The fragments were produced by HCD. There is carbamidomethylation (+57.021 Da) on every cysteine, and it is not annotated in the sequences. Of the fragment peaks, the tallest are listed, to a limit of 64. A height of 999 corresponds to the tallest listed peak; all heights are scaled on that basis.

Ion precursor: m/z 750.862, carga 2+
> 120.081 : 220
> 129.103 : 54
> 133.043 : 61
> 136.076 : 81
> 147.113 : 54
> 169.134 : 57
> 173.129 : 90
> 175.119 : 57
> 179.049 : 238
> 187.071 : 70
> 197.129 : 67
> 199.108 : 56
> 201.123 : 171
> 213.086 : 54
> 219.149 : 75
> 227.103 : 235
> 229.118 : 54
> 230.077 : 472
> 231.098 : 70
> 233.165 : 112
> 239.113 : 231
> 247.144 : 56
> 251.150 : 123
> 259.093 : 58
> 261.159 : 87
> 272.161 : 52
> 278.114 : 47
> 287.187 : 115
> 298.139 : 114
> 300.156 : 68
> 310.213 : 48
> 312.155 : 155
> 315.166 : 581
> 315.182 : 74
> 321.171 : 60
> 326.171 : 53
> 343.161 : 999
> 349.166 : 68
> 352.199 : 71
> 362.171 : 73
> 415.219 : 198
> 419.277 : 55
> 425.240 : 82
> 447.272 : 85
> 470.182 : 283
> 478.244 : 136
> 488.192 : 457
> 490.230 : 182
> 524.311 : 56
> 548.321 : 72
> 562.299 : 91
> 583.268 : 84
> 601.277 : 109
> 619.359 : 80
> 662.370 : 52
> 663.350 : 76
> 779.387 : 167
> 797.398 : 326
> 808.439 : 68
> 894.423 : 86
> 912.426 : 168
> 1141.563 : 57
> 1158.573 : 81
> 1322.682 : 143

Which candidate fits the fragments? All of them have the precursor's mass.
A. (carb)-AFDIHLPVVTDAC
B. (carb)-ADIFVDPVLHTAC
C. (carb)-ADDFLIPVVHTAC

B.

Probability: 99%
Peak identities: Imm-F = 120.08; Imm-C(cam) = 133.04; int PV-CO = 169.13; y1 = 179.05; int PV = 197.13; int DI-CO = 201.12; int DP = 213.09; int FV-CO = 219.15; int DI = 229.12; b2 = 230.08; int IF-CO = 233.17; int HT = 239.11; int FV = 247.14; int LH = 251.15; int IF = 261.16; int PVL = 310.21; int VDP = 312.16; a3 = 315.17; b3 = 343.16; int LHT = 352.20; int FVD = 362.17; int DPVL = 425.24; int PVLH = 447.27; y4-H2O = 470.18; y4 = 488.19; b4 = 490.23; int PVLHT = 548.32; y5-H2O = 583.27; y5 = 601.28; int PVLHTA = 619.36; y7-H2O = 779.39; y7 = 797.40; y8-H2O = 894.42; y8 = 912.43; b12 = 1322.68